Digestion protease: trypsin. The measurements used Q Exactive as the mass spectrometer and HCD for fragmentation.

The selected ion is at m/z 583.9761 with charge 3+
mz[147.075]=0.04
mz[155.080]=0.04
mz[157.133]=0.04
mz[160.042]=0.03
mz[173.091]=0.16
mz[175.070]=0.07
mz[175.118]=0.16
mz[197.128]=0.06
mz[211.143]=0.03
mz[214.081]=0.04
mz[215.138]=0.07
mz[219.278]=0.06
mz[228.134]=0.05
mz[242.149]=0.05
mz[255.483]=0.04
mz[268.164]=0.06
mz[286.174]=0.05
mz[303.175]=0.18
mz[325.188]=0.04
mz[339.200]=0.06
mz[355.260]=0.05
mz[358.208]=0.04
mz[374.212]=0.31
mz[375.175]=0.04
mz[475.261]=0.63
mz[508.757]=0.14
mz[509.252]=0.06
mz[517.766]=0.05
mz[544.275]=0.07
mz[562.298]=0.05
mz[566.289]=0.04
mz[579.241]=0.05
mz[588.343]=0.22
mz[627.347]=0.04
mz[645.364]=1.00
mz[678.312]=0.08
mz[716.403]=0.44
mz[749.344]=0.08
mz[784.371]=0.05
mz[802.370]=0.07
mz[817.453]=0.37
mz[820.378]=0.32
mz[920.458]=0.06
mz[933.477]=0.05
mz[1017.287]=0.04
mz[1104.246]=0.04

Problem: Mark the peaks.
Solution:
ion	m/z
y1+ +R	175.118
y3+ +AG	303.175
y4+ +A	374.212
y5+ +T	475.261
y6+ +L	588.343
y7+ +G	645.364
y8+ +A	716.403
y9+ +T	817.453
b2+ +SS	175.070
b6+	579.241
b7+ +V	678.312
b8+ +A	749.344
b9+ +A	820.378
y7-H2O+	627.347
b3-H2O+	214.081
b9-H2O+	802.370
a2+	147.075
int. TA-H2O	155.080
int. TA	173.091
int. LT-H2O	197.128
int. LT	215.138
int. VAA	242.149
int. ALT-H2O	268.164
int. ALT	286.174

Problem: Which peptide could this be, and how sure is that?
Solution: SSGSM[Oxidation]LVAALTAGLTAAGR (near certain)

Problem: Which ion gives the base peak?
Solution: The ion at m/z 645.364 is y7+, corresponding to the last 7 residues (GLTAAGR), charge 1+.

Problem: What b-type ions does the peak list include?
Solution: b2, b6, b7, b8 and b9.

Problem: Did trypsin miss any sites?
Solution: Missed sites: 0.